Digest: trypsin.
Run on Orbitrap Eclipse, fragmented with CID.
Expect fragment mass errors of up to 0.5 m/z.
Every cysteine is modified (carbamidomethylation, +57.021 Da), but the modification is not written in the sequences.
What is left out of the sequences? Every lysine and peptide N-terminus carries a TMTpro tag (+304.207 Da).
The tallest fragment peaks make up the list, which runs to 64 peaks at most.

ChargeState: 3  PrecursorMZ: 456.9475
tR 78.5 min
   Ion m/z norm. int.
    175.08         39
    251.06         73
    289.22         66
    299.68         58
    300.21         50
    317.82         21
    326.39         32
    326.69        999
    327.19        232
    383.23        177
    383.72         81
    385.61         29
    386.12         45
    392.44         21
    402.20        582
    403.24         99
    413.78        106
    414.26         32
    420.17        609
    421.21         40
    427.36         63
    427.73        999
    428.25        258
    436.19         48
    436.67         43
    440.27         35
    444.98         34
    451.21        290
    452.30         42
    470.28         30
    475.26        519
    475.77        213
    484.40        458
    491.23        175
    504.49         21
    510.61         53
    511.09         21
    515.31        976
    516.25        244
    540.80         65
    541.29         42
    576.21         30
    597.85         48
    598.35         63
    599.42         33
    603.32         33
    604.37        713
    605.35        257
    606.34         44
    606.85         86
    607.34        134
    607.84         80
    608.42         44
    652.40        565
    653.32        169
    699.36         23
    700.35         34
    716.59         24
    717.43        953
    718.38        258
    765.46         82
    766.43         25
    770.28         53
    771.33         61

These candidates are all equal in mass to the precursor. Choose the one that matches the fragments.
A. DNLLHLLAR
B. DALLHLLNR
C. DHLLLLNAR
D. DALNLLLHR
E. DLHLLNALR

The answer is B, DALLHLLNR. For the b and y ions, the match counts are 4 for A, 18 for B, 6 for C, 11 for D and 7 for E.

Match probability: 99%
Peak identities:
y1 175.08
y2 289.22
y5++ 326.69
y6++ 383.23
y3 402.20
y3 M+1 403.24
b1 420.17
b1 M+1 421.21
b5++ 427.73
precursor-H2O+++ 451.21
y8++ 475.26
b6++ 484.40
b2 491.23
y4 515.31
y4 M+1 516.25
b7++ 540.80
b8++ 597.85
b3 604.37
b3 M+1 605.35
y5 652.40
y5 M+1 653.32
b4 717.43
b4 M+1 718.38
y6 765.46
y6 M+1 766.43